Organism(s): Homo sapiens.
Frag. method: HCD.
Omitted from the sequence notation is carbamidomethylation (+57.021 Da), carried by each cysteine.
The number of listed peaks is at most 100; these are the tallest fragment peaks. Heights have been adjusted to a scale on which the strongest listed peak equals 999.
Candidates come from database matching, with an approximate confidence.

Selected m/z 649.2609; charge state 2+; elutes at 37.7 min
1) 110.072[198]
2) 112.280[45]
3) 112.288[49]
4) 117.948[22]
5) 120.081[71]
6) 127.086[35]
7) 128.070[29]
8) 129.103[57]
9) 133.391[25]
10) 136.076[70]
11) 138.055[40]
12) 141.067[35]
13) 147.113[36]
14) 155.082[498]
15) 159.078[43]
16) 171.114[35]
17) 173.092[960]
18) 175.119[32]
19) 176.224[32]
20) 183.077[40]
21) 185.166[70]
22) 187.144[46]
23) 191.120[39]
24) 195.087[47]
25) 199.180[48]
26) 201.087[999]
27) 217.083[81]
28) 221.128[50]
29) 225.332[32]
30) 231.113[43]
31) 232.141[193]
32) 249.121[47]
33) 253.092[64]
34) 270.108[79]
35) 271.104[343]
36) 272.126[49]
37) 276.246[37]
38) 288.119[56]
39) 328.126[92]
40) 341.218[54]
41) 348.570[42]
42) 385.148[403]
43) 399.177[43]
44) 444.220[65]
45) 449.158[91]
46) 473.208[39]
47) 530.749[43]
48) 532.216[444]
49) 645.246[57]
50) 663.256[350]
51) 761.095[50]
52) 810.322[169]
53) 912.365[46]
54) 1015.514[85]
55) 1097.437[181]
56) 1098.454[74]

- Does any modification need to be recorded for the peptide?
  No, there is none to report.

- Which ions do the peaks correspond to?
  110.072 (immonium H) | 120.081 (immonium F) | 173.092 (a2) | 183.077 (b2-18) | 195.087 (internal-GH) | 201.087 (b2) | 217.083 (internal-DT) | 221.128 (internal-TF-28) | 231.113 (internal-TF-18) | 249.121 (internal-TF) | 253.092 (y2-18) | 270.108 (internal-ADT-18) | 271.104 (y2) | 272.126 (b3) | 288.119 (internal-ADT) | 328.126 (y3) | 385.148 (y4) | 399.177 (internal-FGGH) | 532.216 (y5) | 645.246 (y6-18) | 663.256 (y6) | 810.322 (y7) | 1097.437 (y10)

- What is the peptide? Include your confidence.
  AEADTFMFGGHD, very high, 99%

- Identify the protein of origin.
  Cytochrome P450 4F8 (CYP4F8, P98187), residues 320 to 331; the same sequence is also encoded elsewhere (other genes: 1).

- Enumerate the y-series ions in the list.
  y2, y3, y4, y5, y6, y7 and y10.

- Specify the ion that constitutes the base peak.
  m/z 201.087 is identified as b2, representing the first 2 residues (AE), charge 1+.

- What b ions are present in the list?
  b2 and b3.